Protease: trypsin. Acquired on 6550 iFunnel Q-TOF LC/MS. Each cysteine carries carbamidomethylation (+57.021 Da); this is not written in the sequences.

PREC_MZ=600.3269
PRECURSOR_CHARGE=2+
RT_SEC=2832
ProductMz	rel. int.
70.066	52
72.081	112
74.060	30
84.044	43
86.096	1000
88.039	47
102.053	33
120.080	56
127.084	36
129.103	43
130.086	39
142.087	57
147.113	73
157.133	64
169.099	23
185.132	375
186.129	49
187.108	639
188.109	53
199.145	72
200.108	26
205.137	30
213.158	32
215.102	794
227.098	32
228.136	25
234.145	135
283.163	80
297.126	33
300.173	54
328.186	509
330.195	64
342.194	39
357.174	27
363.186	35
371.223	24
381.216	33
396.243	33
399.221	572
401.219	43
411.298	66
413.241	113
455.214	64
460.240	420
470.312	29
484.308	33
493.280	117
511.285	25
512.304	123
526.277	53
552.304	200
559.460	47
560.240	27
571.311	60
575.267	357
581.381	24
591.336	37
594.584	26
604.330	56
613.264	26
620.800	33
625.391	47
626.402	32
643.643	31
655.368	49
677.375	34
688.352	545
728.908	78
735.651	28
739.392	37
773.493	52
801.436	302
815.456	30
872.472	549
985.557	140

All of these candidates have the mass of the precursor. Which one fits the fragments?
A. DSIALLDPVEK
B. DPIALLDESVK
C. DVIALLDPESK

Answer: C
In terms of matched b and y ions, the counts are 1 for A, 1 for B and 16 for C.

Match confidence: 0.99
Identified fragments:
imm(L/I): 86.10
b2: 215.10
a2: 187.11
b4: 399.22
y8: 872.47
y6: 688.35
b3: 328.19
y4: 460.24
y5: 575.27
y7: 801.44
y9: 985.56
y2: 234.15
b5: 512.30
y9 2+: 493.28
ALLD internal: 413.24
imm(V): 72.08
y1: 147.11
IALL internal: 411.30
LDPE internal: 455.21
a2 isotope: 188.11
imm(P): 70.07
b6: 625.39
a1: 88.04
imm(E-H2O): 84.04
y7 2+: 401.22
y1-H2O: 129.10
y1-NH3: 130.09
y3: 363.19
b4-H2O: 381.22
VI internal: 213.16